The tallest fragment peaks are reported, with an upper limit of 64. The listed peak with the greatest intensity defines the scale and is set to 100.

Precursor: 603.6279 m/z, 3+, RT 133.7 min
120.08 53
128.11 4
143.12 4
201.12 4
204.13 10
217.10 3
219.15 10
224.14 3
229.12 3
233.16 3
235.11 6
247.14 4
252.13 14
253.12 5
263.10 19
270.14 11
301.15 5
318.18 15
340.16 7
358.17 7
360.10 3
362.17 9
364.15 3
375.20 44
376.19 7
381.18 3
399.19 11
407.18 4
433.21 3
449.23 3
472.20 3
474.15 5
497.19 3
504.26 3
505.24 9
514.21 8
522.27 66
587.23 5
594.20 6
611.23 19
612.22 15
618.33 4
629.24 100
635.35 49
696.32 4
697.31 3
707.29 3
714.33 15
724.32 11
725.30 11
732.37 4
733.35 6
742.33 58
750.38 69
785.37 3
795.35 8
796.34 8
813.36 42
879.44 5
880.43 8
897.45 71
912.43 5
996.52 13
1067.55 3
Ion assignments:
- 204.13: y2 +GK
- 318.18: y3 +N
- 375.20: y4 +G
- 522.27: y5 +F
- 635.35: y6 +L
- 750.38: y7 +D
- 897.45: y8 +F
- 449.23: y8^2
- 996.52: y9 +V
- 1067.55: y10 +A
- 270.14: b2 +[Acetyl]-LN
- 399.19: b3 +E
- 514.21: b4 +D
- 629.24: b5 +D
- 742.33: b6 +L
- 813.36: b7 +A
- 912.43: b8 +V
- 301.15: y3-NH3
- 358.17: y4-NH3
- 505.24: y5-NH3
- 618.33: y6-NH3
- 732.37: y7-H2O
- 733.35: y7-NH3
- 879.44: y8-H2O
- 880.43: y8-NH3
- 252.13: b2-H2O
- 253.12: b2-NH3
- 381.18: b3-H2O
- 497.19: b4-NH3
- 611.23: b5-H2O
- 612.22: b5-NH3
- 724.32: b6-H2O
- 725.30: b6-NH3
- 795.35: b7-H2O
- 796.34: b7-NH3
- 128.11: a1
- 714.33: a6
- 785.37: a7
- 201.12: internal DL-CO
- 219.15: internal VF-CO
- 229.12: internal DL
- 235.11: internal FD-CO
- 247.14: internal VF
- 263.10: internal FD
- 360.10: internal EDD
- 362.17: internal VFD
- 376.19: internal FDL
- 433.21: internal AVFD
- 474.15: internal NEDD
- 120.08: immonium F
Candidate: [Acetyl]-LNEDDLAVFDLFGNGK [75%]
Neutral mass: 1807.862 Da

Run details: Biological source: Saccharomyces cerevisiae. Purified proteins crosslinked with BS3 (or EDC/NHS), resolved by SDS-PAGE, bands reduced, alkylated, digested with GluC plus trypsin or trypsin only; EASY-Spray 50 cm C18 nanoLC, Orbitrap Fusion Lumos, high/high MS and MS2 in Orbitrap. Recorded for this sample: material: recombinant Sgo1 (350-590) with Ycg1 (6-932, delta 499-555)-Brn1 (384-529); treatment: BS3 crosslinking; extract: gel band, trypsin digest. Proteolytic enzyme: trypsin. Source instrument: Orbitrap Fusion Lumos.